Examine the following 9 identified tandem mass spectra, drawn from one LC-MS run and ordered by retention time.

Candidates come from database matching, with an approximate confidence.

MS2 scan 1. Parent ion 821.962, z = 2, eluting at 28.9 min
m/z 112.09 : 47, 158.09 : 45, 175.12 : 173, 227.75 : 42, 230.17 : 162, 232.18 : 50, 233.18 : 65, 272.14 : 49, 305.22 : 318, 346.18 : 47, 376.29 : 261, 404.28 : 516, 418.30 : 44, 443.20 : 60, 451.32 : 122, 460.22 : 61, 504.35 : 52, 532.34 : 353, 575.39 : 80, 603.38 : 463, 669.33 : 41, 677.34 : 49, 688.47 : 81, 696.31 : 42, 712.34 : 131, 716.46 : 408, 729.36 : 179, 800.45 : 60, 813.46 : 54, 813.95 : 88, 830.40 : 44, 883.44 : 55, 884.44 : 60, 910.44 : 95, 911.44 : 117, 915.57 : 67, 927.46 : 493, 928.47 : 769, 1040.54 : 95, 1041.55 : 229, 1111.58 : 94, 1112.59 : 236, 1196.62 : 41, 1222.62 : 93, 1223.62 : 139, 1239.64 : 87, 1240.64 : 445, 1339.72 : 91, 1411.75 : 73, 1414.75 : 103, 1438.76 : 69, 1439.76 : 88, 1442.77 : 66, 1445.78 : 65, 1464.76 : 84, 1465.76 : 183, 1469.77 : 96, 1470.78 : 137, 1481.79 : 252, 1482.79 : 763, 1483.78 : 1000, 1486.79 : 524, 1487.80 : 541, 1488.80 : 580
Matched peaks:
ion	m/z
y1	175.12
y3	346.18
y4	460.22
y7	729.36
y8	830.40
y9	927.46
y10	1040.54
y11	1111.58
y12	1239.64
b1	404.28
b2	532.34
b3	603.38
b4	716.46
y1-17	158.09
y2-17	272.14
y4-17	443.20
y7-17	712.34
y9-17	910.44
y12-17	1222.62
a1	376.29
a2	504.35
a3	575.39
a4	688.47
p-17^2+	813.46
imm R-17	112.09
whole tag	305.22
y12-17 M+1	1223.62
ID: (tmtpro)-VQALPTPATNGNR (0.99)
Mods: a TMTpro tag on the N-terminus | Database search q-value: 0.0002 | Protein match: Kinesin-like protein KIF21A (KIF21A, Q7Z4S6) | Protein positions: 889-901 | Order not fixed by the main ion series: P7-T9, G11-N12

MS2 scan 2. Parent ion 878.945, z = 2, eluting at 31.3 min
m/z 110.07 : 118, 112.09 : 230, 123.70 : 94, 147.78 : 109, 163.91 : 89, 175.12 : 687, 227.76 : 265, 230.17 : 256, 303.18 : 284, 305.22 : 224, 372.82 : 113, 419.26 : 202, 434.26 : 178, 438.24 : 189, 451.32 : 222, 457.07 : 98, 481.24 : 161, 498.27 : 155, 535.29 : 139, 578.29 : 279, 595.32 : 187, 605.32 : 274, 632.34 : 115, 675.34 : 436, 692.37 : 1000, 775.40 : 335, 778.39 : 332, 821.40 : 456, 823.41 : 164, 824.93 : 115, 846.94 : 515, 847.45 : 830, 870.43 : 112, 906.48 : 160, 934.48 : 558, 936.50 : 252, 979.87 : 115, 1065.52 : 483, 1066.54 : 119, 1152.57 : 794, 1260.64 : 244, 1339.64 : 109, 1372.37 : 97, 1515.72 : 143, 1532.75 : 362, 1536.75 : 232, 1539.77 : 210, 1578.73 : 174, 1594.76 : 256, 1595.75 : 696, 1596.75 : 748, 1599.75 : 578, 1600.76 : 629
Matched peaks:
ion	m/z
y1	175.12
y4	498.27
y5	595.32
y6	692.37
y7	823.41
y8	936.50
y10	1152.57
b1	419.26
b3	605.32
b5	821.40
b6	934.48
b7	1065.52
y4-17	481.24
y5-17	578.29
y6-17	675.34
b10-17	1339.64
a6	906.48
p-17^2+	870.43
imm R-17	112.09
whole tag	305.22
ID: (tmtpro)-NADSELMPPPPER (0.99)
Mods: a TMTpro tag on the N-terminus | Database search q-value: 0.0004 | Protein match: Telomerase Cajal body protein 1 (WRAP53, Q9BUR4) | Protein positions: 35-47 | Order not fixed by the main ion series: A2-D3, S4-E5, P10-E12

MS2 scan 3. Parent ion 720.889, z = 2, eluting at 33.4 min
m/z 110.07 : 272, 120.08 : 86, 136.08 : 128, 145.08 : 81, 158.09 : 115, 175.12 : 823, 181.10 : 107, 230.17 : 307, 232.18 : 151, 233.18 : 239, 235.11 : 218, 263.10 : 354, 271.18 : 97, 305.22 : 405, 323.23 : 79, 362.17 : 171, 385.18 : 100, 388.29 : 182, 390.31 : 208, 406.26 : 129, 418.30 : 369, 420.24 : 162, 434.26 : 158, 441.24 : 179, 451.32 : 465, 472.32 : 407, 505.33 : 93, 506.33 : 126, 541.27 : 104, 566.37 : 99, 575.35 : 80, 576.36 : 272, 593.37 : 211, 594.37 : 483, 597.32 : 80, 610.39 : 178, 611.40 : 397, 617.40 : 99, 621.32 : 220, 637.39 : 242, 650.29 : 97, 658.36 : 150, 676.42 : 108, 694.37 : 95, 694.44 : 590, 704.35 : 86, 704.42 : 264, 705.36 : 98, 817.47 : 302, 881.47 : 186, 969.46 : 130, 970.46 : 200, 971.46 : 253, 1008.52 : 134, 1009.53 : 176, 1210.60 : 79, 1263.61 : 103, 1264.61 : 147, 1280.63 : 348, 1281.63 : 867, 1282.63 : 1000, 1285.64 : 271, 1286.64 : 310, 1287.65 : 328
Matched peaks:
ion	m/z
y1	175.12
y4	472.32
b1	434.26
b2	597.32
b5	969.46
y1-17	158.09
y2-17	271.18
a1	406.26
imm Y	136.08
whole tag	305.22
ID: (tmtpro)-EYQEDLALR (0.90)
Mods: a TMTpro tag on the N-terminus | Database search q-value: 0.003 | Protein match: RanBP-type and C3HC4-type zinc finger-containing protein 1 (RBCK1, Q9BYM8) | Protein positions: 413-421 | Order not fixed by the main ion series: Q3-D5, L6-L8

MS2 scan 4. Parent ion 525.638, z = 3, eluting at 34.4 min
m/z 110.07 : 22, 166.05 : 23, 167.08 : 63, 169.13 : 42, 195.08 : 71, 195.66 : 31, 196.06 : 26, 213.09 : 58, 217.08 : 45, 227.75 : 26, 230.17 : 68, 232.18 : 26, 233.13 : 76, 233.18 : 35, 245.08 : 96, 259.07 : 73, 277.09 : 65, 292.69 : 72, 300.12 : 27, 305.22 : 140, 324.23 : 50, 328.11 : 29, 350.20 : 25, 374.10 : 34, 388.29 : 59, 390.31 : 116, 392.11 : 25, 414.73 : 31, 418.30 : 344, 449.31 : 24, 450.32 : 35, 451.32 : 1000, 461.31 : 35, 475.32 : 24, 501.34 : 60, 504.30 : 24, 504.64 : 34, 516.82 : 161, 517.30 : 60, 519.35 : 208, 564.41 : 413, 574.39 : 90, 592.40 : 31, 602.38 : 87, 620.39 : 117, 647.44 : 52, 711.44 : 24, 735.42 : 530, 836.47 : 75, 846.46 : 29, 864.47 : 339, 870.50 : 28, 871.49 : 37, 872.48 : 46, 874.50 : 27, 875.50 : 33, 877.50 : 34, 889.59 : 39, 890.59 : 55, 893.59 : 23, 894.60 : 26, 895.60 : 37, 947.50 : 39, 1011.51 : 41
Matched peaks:
ion	m/z
y1	451.32
y2	564.41
y3	711.44
b1	418.30
b2	519.35
b3	620.39
b4	735.42
b5	864.47
b6	1011.51
y3-64	647.44
b2-18	501.34
b3-18	602.38
b5-18	846.46
b6-64	947.50
a1	390.31
a3	592.40
a5	836.47
p-64^3+	504.30
TD internal	217.08
DE internal	245.08
EM(ox)-18 internal	259.07
EM(ox) internal	277.09
DEM(ox)-18 internal	374.10
DEM(ox) internal	392.11
whole tag	305.22
p-64^3+ M+1	504.64
ID: (tmtpro)-ITTDEM(ox)IK(tmtpro) (0.99)
Mods: a TMTpro tag on the N-terminus, oxidation on M6 and a TMTpro tag on K8 | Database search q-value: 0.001 | Protein match: Sister chromatid cohesion protein PDS5 homolog A (PDS5A, Q29RF7) | Protein positions: 36-43 | Order not fixed by the main ion series: none

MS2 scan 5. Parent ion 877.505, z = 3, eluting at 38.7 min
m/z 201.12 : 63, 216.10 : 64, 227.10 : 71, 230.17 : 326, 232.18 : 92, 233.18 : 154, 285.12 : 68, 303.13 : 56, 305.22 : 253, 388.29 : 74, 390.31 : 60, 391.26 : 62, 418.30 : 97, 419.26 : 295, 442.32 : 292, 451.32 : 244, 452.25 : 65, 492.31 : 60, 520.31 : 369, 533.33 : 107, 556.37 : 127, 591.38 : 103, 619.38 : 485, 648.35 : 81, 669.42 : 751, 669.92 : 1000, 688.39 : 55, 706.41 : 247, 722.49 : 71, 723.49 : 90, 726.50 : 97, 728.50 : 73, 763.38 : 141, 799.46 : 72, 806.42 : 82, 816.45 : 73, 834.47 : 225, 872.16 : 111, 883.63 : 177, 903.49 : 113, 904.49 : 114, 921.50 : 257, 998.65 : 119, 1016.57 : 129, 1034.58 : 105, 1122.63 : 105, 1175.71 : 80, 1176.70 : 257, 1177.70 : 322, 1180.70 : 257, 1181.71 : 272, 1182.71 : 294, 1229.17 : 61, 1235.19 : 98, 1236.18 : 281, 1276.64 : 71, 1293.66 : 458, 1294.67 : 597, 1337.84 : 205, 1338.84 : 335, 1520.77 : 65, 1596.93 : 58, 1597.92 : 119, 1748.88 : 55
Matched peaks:
ion	m/z
y1	451.32
y2	883.63
y2^2+	442.32
y3	998.65
y4^2+	556.37
y6	1337.84
y6^2+	669.42
b1	419.26
b2	520.31
b3	619.38
b4	706.41
b5	834.47
b6	921.50
b7	1034.58
b10	1293.66
b4-18	688.39
b5-18	816.45
b6-18	903.49
b7-18	1016.57
b10-17	1276.64
a1	391.26
a2	492.31
a3	591.38
TV internal	201.12
SQ internal	216.10
PE internal	227.10
SQS-18 internal	285.12
SQS internal	303.13
whole tag	305.22
y6^2+ M+1	669.92
b6-18 M+1	904.49
b10 M+1	1294.67
ID: (tmtpro)-NTVSQSISGDPEIDK(tmtpro)K(tmtpro) (0.90)
Mods: a TMTpro tag on the N-terminus, a TMTpro tag on K15 and a TMTpro tag on K16 | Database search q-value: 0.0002 | Protein match: Eukaryotic translation initiation factor 2A (EIF2A, Q9BY44) | Protein positions: 521-536 | Order not fixed by the main ion series: S8-D10, P11-E12

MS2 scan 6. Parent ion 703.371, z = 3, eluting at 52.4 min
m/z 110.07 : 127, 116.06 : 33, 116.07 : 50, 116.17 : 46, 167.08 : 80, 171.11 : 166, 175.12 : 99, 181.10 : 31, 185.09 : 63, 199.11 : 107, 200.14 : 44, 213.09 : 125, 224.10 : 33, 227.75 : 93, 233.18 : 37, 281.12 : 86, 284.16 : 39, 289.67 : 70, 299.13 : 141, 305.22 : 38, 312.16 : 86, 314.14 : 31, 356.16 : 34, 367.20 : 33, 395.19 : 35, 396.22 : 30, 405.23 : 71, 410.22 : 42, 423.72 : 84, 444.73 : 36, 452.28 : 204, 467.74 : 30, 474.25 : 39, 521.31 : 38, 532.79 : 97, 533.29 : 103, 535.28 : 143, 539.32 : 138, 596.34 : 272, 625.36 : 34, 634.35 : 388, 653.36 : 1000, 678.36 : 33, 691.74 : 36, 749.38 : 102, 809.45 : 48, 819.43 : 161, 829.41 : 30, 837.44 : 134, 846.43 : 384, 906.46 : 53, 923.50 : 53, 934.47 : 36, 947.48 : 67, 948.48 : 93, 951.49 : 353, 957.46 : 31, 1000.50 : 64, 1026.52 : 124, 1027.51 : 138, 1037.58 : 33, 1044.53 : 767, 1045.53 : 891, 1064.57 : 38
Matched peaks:
ion	m/z
y1	175.12
y5	535.28
y6	634.35
y7	749.38
y8	846.43
y8^2+	423.72
y9	947.48
y9^2+	474.25
y10	1044.53
b1	452.28
b2	539.32
b3	596.34
b4	653.36
b6	837.44
b7	951.49
b8	1064.57
y8-17	829.41
y10-18	1026.52
y10-17	1027.51
b2-18	521.31
b6-18	819.43
a4	625.36
a6	809.45
a7	923.50
PS-18 internal	167.08
PT-28 internal	171.11
PT-18 internal	181.10
PS internal	185.09
PT internal	199.11
PD internal	213.09
PSN-18 internal	281.12
PSN internal	299.13
PDV internal	312.16
TPD internal	314.14
GPSN internal	356.16
whole tag	305.22
y10 M+1	1045.53
ID: (tmtpro)-FSGGPSNLPTPDVTTGTR (0.99)
Mods: a TMTpro tag on the N-terminus | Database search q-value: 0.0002 | Protein match: E3 ubiquitin-protein ligase TRAF7 (TRAF7, Q6Q0C0) | Protein positions: 12-29 | Order not fixed by the main ion series: P5-S6, T14-T17

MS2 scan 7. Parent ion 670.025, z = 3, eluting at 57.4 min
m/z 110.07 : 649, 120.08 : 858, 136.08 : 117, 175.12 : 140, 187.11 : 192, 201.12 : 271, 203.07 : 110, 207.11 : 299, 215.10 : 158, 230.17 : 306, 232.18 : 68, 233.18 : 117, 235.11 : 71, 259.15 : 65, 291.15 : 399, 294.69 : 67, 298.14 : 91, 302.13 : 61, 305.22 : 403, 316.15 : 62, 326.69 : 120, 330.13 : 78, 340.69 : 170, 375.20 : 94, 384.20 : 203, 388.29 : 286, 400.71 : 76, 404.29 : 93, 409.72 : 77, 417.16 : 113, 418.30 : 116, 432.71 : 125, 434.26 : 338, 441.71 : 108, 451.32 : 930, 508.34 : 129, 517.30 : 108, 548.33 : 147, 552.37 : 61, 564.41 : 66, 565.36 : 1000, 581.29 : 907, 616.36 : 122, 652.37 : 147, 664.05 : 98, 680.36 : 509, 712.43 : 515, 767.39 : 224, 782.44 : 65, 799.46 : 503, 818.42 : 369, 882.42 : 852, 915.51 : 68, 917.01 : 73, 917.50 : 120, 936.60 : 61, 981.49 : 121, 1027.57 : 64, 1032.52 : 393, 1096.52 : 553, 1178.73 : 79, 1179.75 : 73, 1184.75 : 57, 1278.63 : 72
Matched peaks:
ion	m/z
y1	451.32
y2	565.36
y3	712.43
y4	799.46
y6	1027.57
b1	434.26
b2	581.29
b3	680.36
b4	767.39
b5	882.42
b6	981.49
b7	1096.52
y2-17	548.33
y4-17	782.44
b2-64	517.30
b3-64	616.36
b5-64	818.42
b7-64	1032.52
b9-18	1278.63
a3	652.37
VS internal	187.11
LS internal	201.12
SD internal	203.07
SF-28 internal	207.11
DV internal	215.10
SF internal	235.11
DLS-18 internal	298.14
VSD internal	302.13
DLS internal	316.15
DVD internal	330.13
SDVD internal	417.16
imm F	120.08
whole tag	305.22
ID: (tmtpro)-EM(ox)VSDVDLSFNK(tmtpro) (0.99)
Mods: a TMTpro tag on the N-terminus, oxidation on M2 and a TMTpro tag on K12 | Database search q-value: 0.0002 | Protein match: Leucine-rich repeat-containing protein 40 (LRRC40, Q9H9A6) | Protein positions: 449-460 | Order not fixed by the main ion series: none

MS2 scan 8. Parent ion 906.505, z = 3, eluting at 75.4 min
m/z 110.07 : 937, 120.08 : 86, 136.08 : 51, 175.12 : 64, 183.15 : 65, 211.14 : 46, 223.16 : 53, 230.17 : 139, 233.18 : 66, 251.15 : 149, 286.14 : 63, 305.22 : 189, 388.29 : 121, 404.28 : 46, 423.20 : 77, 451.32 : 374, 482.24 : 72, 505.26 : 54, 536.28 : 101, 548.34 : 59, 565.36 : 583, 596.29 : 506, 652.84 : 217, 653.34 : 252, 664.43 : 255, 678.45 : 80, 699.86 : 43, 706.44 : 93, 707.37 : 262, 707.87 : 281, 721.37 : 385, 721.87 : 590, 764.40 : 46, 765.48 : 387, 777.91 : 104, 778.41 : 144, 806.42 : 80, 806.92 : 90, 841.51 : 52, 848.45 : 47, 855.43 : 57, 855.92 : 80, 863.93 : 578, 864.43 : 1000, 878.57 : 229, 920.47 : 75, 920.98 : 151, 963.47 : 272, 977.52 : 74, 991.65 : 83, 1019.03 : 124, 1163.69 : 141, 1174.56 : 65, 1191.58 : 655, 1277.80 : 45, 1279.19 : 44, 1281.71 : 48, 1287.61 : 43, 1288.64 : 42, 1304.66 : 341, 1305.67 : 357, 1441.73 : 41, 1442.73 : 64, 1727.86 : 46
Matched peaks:
ion	m/z
y1	451.32
y2	565.36
y3	664.43
y4	765.48
y5	878.57
y6	991.65
y8	1163.69
b4	848.45
b5	963.47
b5^2+	482.24
b7	1191.58
b7^2+	596.29
b8	1304.66
b8^2+	652.84
b9	1441.73
b9^2+	721.37
b10^2+	777.91
b11^2+	806.42
b12^2+	863.93
b13^2+	920.47
y2-17	548.34
b7-17	1174.56
b15-17^2+	1019.03
LH-28 internal	223.16
LH internal	251.15
LGD internal	286.14
HLGD internal	423.20
imm H	110.07
whole tag	305.22
b8^2+ M+1	653.34
b9^2+ M+1	721.87
b10^2+ M+1	778.41
b11^2+ M+1	806.92
b12^2+ M+1	864.43
b13^2+ M+1	920.98
b8 M+1	1305.67
b9 M+1	1442.73
ID: (tmtpro)-EREEDIDLHLGDILTVNK(tmtpro) (0.99)
Mods: a TMTpro tag on the N-terminus and a TMTpro tag on K18 | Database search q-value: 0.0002 | Protein match: Phosphatidylinositol 3-kinase regulatory subunit alpha (PIK3R1, P27986) | Protein positions: 17-34 | Order not fixed by the main ion series: E1-E4, I6-D7

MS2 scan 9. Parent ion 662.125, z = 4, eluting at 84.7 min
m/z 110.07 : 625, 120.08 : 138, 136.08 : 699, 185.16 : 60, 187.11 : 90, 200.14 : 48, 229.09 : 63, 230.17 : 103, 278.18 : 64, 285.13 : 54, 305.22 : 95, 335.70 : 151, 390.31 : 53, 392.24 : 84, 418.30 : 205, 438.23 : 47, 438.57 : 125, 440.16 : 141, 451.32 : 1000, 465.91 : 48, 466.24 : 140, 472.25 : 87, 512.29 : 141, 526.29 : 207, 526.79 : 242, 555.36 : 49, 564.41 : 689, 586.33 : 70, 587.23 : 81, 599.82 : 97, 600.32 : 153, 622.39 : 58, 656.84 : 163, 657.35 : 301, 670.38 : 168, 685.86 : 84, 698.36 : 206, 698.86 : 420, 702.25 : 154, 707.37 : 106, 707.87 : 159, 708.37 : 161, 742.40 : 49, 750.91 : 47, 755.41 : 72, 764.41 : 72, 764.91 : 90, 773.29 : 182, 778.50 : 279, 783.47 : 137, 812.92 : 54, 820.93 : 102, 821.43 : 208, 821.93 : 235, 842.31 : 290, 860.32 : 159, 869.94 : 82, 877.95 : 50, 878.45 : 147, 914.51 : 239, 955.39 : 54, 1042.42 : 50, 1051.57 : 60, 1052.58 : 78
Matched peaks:
ion	m/z
y1	451.32
y2	564.41
y4	778.50
b1	418.30
b2	555.36
b2^2+	278.18
b3	670.38
b3^2+	335.70
b4	783.47
b4^2+	392.24
b5	914.51
b6	1051.57
b6^2+	526.29
b7^2+	599.82
b8^2+	656.84
b8^3+	438.23
b9^2+	707.37
b11^2+	820.93
b12^2+	877.95
b9-18^2+	698.36
a1	390.31
NN internal	229.09
HF internal	285.13
imm H	110.07
imm F	120.08
whole tag	305.22
b6^2+ M+1	526.79
b9^2+ M+1	707.87
b9^2+ M+2	708.37
b6 M+1	1052.58
ID: (tmtpro)-LHDLMHFNTLNNIDVIK(tmtpro) (0.99)
Mods: a TMTpro tag on the N-terminus and a TMTpro tag on K17 | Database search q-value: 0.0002 | Protein match: Cytosolic phospholipase A2 (PLA2G4A, P47712) | Protein positions: 693-709 | Order not fixed by the main ion series: L10-N11, D14-V15

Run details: The sample derives from Homo sapiens. Sample conditions: material: cells. The peptides result from digestion with trypsin. Fragmentation used: HCD.